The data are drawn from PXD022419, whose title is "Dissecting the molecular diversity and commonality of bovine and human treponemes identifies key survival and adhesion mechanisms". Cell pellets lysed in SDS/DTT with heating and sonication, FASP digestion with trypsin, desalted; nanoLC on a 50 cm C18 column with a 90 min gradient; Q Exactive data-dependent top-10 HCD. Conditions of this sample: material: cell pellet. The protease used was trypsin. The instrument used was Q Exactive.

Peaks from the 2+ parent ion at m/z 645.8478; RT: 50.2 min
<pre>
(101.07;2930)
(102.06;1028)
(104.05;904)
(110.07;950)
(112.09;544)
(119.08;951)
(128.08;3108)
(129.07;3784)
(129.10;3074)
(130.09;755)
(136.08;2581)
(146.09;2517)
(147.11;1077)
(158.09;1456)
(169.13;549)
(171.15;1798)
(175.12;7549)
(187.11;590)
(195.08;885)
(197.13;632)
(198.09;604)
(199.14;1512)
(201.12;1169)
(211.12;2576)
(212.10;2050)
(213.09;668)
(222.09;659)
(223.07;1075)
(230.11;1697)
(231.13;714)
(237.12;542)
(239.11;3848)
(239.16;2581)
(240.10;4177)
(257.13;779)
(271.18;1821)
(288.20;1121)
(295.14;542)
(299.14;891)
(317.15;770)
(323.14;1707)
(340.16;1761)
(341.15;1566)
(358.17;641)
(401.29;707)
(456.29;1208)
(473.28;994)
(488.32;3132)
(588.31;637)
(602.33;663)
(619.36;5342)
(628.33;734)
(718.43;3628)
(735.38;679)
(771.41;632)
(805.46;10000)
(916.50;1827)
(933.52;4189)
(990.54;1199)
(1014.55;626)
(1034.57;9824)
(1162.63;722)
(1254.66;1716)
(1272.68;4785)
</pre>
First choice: QQTQSVMSLLR
Posterior probability: 0.99
Precursor error: +3.8 ppm; Matched intensity: 60%; Cleavages seen: 10 of 10; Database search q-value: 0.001; From protein: Flagellin (HMPREF9195_01236, A0AA87NQR5); Observed mass: 1289.681 Da; Termini: one end was not made by the enzyme
Assigned peaks:
<pre>
(101.07;2930) (a1)
(102.06;1028) (unassigned)
(104.05;904) (immonium M)
(110.07;950) (unassigned)
(112.09;544) (immonium R-NH3)
(119.08;951) (unassigned)
(128.08;3108) (unassigned)
(129.07;3784) (unassigned)
(129.10;3074) (unassigned)
(130.09;755) (unassigned)
(136.08;2581) (unassigned)
(146.09;2517) (unassigned)
(147.11;1077) (unassigned)
(158.09;1456) (y1-NH3)
(169.13;549) (unassigned)
(171.15;1798) (unassigned)
(175.12;7549) (y1)
(187.11;590) (internal SV)
(195.08;885) (unassigned)
(197.13;632) (unassigned)
(198.09;604) (unassigned)
(199.14;1512) (unassigned)
(201.12;1169) (internal SL)
(211.12;2576) (unassigned)
(212.10;2050) (internal QT-H2O)
(213.09;668) (unassigned)
(222.09;659) (unassigned)
(223.07;1075) (unassigned)
(230.11;1697) (internal QT)
(231.13;714) (unassigned)
(237.12;542) (unassigned)
(239.11;3848) (b2-H2O)
(239.16;2581) (unassigned)
(240.10;4177) (b2-NH3)
(257.13;779) (b2)
(271.18;1821) (y2-NH3)
(288.20;1121) (y2)
(295.14;542) (unassigned)
(299.14;891) (internal TQS-H2O)
(317.15;770) (internal TQS)
(323.14;1707) (unassigned)
(340.16;1761) (b3-H2O)
(341.15;1566) (b3-NH3)
(358.17;641) (b3)
(401.29;707) (y3)
(456.29;1208) (unassigned)
(473.28;994) (unassigned)
(488.32;3132) (y4)
(588.31;637) (unassigned)
(602.33;663) (y5-NH3)
(619.36;5342) (y5)
(628.33;734) (unassigned)
(718.43;3628) (y6)
(735.38;679) (unassigned)
(771.41;632) (unassigned)
(805.46;10000) (y7)
(916.50;1827) (y8-NH3)
(933.52;4189) (y8)
(990.54;1199) (unassigned)
(1014.55;626) (unassigned)
(1034.57;9824) (y9)
(1162.63;722) (y10)
(1254.66;1716) (unassigned)
(1272.68;4785) (unassigned)
</pre>